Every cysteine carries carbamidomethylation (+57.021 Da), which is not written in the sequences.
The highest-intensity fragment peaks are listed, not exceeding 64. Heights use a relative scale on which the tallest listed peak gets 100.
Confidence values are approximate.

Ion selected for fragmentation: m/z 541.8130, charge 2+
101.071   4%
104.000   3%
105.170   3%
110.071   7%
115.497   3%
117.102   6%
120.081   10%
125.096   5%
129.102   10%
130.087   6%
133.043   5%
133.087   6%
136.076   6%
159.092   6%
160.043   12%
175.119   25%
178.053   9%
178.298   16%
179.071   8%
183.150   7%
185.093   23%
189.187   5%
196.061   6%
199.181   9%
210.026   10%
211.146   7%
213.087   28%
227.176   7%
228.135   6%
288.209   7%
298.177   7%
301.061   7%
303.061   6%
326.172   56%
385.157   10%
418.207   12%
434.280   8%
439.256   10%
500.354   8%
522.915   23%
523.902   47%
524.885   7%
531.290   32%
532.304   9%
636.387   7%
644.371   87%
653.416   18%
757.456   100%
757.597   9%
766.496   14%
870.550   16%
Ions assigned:
* 175.119 = y1 +R
* 418.207 = y3 +QD
* 531.290 = y4 +L
* 644.371 = y5 +I
* 757.456 = y6 +I
* 870.550 = y7 +I
* 213.087 = b2 +DP
* 326.172 = b3 +I
* 439.256 = b4 +I
* 185.093 = a2
* 298.177 = a3
* 183.150 = internal PI-CO
* 199.181 = internal II-CO
* 211.146 = internal PI
* 227.176 = internal II
* 101.071 = imm. Q
Interpretation: DPIIILQDR [almost certain]
Elemental formula: C48H83N13O15
Theoretical neutral mass: 1081.6132 Da
Explained intensity: 57%
Organism: Homo sapiens
Neutral mass: 1081.611 Da
Stretches of unproven order: D1-P2, Q7-D8

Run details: The sample material stems from Homo sapiens. Conditions of this sample: material: sperm; extract: acid-extracted protamines, gel bands of protamine 1 and 2. Protein cleavage by trypsin. Source instrument: Orbitrap Fusion Lumos.